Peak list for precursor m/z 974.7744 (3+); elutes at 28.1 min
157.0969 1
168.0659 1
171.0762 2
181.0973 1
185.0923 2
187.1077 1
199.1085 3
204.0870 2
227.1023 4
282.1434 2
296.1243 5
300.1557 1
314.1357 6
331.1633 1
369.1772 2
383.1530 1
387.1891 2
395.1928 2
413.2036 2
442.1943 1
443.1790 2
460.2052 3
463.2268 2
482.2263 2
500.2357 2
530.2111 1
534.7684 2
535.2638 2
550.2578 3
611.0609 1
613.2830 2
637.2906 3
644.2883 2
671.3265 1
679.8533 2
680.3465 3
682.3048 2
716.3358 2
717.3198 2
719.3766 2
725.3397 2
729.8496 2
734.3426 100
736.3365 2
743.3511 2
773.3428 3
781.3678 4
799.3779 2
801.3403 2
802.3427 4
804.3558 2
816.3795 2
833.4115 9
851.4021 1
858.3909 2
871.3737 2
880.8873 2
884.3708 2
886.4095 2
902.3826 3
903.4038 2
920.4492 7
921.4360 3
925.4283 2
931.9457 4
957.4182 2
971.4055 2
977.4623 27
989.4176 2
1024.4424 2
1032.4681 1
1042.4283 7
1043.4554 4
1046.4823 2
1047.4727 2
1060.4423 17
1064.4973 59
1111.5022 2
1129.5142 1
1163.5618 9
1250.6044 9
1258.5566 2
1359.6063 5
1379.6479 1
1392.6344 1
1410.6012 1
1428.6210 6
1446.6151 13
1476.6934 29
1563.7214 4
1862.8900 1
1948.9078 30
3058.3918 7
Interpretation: EDKSPSEESAPTTSPESVSGSVPSSGSSGR (99%)
Molecular formula: C116H188N34O54 | Explained intensity: 77% | Bonds covered: 20 of 29 | Protein's organism: Homo sapiens | Observed mass: 2921.301 Da | Stretches of unproven order: E1-S4, P5-S6, P11-T12, G26-R30
Matched peaks: int(SP-CO) (157.10) | int(PT-H2O) (181.10) | int(SP) (185.09) | int(SV) (187.11) | int(PT) (199.11) | int(PE) (227.10) | int(PTT-H2O) (282.14) | int(PTT) (300.16) | b6-NH3++ (314.14) | int(DKS) (331.16) | int(PTTS) (387.19) | int(PESV) (413.20) | b4-H2O+ (442.19) | b4-NH3+ (443.18) | b4+ (460.21) | y5+ (463.23) | int(PESVS) (500.24) | int(PSEES) (530.21) | y6+ (550.26) | int(PTTSPE) (613.28) | y7+ (637.29) | b6+ (644.29) | y8-H2O+ (716.34) | y8-NH3+ (717.32) | y16-H2O++ (729.85) | y8+ (734.34) | b7+ (773.34) | y9-NH3+ (816.38) | y9+ (833.41) | b17-H2O++ (871.37) | b8-H2O+ (884.37) | b8+ (902.38) | y10-NH3+ (903.40) | y10+ (920.45) | y20++ (931.95) | b9-H2O+ (971.41) | y11+ (977.46) | b9+ (989.42) | b10-H2O+ (1042.43) | y12-H2O+ (1046.48) | y12-NH3+ (1047.47) | b10+ (1060.44) | y12+ (1064.50) | y13+ (1163.56) | y14+ (1250.60) | b12+ (1258.56) | b13+ (1359.61) | y15+ (1379.65) | b14-H2O+ (1428.62) | b14+ (1446.62) | y16+ (1476.69) | y17+ (1563.72) | y20+ (1862.89)

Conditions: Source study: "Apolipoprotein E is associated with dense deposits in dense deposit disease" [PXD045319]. The sample analysed here came from Homo sapiens. Sample conditions: material: laser-microdissected glomeruli (FFPE kidney biopsy); clinical group: C3 glomerulonephritis. Cleaved with trypsin.